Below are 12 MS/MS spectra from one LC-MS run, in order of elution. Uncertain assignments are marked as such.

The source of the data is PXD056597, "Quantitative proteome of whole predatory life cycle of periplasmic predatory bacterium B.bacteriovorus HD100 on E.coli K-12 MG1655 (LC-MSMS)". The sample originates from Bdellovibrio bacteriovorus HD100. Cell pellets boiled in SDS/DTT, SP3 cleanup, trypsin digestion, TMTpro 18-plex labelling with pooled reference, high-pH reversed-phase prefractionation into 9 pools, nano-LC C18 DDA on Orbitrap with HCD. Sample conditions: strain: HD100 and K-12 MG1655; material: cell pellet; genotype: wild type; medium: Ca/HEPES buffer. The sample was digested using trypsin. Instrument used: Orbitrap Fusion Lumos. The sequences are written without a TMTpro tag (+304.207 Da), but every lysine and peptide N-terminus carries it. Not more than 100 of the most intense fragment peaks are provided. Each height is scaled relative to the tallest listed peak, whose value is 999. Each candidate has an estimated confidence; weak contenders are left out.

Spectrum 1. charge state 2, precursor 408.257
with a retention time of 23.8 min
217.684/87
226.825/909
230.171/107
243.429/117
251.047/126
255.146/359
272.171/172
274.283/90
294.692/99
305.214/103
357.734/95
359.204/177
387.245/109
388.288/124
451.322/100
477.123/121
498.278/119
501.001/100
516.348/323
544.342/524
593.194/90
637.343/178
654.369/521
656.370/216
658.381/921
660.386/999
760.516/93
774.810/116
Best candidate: no reliable match

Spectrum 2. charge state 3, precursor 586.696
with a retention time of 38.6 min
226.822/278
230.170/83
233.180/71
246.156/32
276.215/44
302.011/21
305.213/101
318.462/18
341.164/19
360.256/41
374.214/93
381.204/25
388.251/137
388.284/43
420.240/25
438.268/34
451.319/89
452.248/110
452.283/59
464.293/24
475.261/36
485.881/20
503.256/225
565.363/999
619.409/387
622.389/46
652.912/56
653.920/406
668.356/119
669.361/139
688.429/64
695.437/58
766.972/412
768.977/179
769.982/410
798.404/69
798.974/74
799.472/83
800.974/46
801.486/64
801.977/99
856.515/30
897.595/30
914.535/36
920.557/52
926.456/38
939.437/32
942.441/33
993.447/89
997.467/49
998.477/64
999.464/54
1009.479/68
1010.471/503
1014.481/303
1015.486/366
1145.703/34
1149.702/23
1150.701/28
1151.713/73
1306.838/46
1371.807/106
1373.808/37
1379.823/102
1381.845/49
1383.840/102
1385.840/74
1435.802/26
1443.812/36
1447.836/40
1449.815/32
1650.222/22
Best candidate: no confident match

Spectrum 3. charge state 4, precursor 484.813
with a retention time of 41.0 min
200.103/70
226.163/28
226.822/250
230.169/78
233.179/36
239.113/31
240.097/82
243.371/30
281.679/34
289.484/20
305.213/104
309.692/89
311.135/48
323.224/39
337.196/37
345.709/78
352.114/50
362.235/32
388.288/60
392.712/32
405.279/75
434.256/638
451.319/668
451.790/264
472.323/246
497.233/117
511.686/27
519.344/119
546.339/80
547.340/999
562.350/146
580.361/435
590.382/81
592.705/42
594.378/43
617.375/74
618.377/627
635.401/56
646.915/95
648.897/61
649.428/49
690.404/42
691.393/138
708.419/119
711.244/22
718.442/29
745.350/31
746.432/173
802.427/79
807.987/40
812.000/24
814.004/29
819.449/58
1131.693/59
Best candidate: none found

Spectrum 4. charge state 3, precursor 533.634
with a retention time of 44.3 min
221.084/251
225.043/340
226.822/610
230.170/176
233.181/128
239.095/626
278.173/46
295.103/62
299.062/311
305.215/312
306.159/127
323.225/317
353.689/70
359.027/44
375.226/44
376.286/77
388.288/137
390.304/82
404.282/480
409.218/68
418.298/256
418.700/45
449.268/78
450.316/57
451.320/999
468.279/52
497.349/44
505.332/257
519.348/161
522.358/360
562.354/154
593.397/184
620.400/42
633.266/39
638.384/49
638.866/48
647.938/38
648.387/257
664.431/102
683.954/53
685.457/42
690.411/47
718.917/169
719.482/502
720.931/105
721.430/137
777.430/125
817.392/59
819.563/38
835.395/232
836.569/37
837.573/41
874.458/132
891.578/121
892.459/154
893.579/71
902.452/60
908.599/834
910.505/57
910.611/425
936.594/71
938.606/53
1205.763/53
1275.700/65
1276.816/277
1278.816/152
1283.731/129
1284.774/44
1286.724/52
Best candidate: LTEEDQQK [probable, 90%]
Chemical formula: C56[13C]14H117N13[15N]4O24
Explained intensity: 22%
Bond coverage: 6 of 7
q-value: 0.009
Protein: HTH cro/C1-type domain-containing protein (Bd1219, Q6MNM7)
Assignments:
451.320 → y1
418.298 → b1
519.348 → b2
648.387 → b3
777.430 → b4
892.459 → b5
562.354 → y2-NH3
690.411 → y3-NH3
390.304 → a1
620.400 → a3
305.215 → intact tag

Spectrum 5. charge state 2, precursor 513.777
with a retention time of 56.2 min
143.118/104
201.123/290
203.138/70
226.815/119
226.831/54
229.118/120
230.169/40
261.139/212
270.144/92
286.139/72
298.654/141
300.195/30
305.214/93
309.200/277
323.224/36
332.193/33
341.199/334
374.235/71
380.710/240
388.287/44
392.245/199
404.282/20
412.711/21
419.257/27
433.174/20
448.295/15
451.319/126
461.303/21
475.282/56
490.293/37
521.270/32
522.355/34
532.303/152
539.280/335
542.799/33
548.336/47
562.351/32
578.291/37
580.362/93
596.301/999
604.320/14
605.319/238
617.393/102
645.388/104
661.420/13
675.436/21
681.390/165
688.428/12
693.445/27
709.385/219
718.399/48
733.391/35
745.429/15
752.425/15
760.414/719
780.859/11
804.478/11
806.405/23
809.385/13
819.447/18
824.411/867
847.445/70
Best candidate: SM(ox)GIDIA [likely, 70%]
Assignments:
203.138 → y2
392.245 → b1
539.280 → b2
596.301 → b3
709.385 → b4
824.411 → b5
475.282 → b2-CH4SO
521.270 → b2-H2O
532.303 → b3-CH4SO
578.291 → b3-H2O
645.388 → b4-CH4SO
760.414 → b5-CH4SO
806.405 → b5-H2O
681.390 → a4
286.139 → int. GID
433.174 → int. M(ox)GID
305.214 → intact tag

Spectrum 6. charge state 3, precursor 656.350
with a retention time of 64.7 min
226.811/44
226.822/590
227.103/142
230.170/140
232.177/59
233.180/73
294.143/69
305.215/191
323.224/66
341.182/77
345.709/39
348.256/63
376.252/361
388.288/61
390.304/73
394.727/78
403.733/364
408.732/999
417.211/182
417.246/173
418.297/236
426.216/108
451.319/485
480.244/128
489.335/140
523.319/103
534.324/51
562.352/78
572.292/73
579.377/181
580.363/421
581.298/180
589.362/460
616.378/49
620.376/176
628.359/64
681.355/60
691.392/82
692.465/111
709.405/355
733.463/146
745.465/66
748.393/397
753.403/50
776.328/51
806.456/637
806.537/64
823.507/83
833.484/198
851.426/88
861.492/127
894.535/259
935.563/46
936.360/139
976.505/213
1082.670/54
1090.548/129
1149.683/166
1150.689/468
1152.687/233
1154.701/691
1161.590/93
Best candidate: no reliable match

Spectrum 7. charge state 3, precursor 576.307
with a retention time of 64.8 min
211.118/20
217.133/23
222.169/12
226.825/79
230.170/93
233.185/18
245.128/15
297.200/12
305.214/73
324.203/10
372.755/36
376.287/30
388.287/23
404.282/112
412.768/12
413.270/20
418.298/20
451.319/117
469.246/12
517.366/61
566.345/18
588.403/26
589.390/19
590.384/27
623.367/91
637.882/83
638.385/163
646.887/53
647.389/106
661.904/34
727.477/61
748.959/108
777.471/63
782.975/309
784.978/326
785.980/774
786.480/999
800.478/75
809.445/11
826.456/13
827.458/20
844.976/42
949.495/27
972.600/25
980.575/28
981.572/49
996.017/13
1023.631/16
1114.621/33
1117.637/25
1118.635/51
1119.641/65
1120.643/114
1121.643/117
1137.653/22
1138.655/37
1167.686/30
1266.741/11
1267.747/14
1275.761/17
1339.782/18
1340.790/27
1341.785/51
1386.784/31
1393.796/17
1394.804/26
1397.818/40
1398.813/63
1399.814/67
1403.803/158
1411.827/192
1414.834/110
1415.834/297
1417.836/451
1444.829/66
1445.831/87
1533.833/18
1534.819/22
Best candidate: no confident match

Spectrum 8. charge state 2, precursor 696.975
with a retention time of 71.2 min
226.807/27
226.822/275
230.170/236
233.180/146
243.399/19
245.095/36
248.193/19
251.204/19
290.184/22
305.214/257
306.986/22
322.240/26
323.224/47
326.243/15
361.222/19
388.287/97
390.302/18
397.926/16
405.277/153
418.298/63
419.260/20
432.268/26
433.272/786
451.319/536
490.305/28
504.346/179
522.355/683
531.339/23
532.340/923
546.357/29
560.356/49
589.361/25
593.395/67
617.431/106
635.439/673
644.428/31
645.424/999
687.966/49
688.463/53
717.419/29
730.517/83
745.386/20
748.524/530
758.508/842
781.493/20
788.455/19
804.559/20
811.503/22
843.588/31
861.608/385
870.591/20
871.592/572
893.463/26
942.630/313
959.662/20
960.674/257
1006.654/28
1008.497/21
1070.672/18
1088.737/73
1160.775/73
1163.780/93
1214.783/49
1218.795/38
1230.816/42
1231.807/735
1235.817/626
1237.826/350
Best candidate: QVIILAK [probable, 95%]
Chemical formula: C53[13C]14H119N11[15N]4O15
Explained intensity: 69%
Bond coverage: 6 of 6
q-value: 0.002
Protein: Adenosylhomocysteinase (ahcY, Q6MNC0)
Assignments:
451.319 → y1
522.355 → y2
635.439 → y3
748.524 → y4
861.608 → y5
960.674 → y6
433.272 → b1
532.340 → b2
645.424 → b3
758.508 → b4
871.592 → b5
942.630 → b6
730.517 → y4-H2O
405.277 → a1
504.346 → a2
617.431 → a3
687.966 → p-H2O(2+)
688.463 → p-NH3(2+)
326.243 → int. VII
305.214 → intact tag

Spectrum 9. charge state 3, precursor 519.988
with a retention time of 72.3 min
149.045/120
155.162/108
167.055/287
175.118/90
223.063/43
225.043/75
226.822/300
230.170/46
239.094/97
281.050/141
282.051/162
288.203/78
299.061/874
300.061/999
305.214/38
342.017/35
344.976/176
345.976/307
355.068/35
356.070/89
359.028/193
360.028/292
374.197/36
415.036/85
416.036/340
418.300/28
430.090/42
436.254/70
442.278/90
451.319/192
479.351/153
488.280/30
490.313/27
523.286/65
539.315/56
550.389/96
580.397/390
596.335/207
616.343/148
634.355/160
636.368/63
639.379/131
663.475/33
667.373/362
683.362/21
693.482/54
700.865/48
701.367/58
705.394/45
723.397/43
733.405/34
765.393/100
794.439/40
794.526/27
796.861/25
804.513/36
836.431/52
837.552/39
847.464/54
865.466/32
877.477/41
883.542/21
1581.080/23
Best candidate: MSISATLVK [probable, 90%]
Chemical formula: C57[13C]14H126N12[15N]4O19S
Explained intensity: 9%
Bond coverage: 8 of 8
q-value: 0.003
Protein: Elongation factor Ts (tsf, P61331)
Assignments:
451.319 → y1
550.389 → y2
663.475 → y3
436.254 → b1
523.286 → b2
636.368 → b3
723.397 → b4
794.439 → b5
705.394 → b4-H2O
877.477 → b6-H2O
305.214 → intact tag

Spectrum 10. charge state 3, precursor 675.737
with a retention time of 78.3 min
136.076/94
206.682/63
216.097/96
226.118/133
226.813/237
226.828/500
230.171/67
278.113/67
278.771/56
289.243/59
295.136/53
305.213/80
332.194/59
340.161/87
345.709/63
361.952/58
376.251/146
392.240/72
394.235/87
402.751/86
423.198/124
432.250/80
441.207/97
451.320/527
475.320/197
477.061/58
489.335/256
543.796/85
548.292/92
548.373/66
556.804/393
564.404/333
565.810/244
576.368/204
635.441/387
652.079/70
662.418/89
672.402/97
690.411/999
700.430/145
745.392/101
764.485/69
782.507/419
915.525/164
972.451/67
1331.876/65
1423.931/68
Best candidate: unidentified

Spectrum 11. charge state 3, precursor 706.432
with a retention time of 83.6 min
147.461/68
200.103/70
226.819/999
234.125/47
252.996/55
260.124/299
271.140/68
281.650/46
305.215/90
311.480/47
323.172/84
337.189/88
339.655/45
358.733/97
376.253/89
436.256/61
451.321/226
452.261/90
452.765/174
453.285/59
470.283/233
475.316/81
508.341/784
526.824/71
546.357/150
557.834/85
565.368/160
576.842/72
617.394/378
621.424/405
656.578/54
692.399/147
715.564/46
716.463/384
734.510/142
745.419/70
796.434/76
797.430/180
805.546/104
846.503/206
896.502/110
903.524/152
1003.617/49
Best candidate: no reliable match

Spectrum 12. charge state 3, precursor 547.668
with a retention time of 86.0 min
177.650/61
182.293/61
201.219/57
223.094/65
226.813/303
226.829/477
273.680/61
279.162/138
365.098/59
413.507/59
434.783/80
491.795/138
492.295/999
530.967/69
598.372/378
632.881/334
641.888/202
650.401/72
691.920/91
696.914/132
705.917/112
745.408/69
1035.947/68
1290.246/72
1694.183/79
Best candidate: MKDLVSQLV [likely, 80%]
Assignments:
434.783 → b2(2+)
492.295 → b3(2+)
598.372 → b5(2+)
641.888 → b6(2+)
705.917 → b7(2+)
632.881 → b6-H2O(2+)
696.914 → b7-H2O(2+)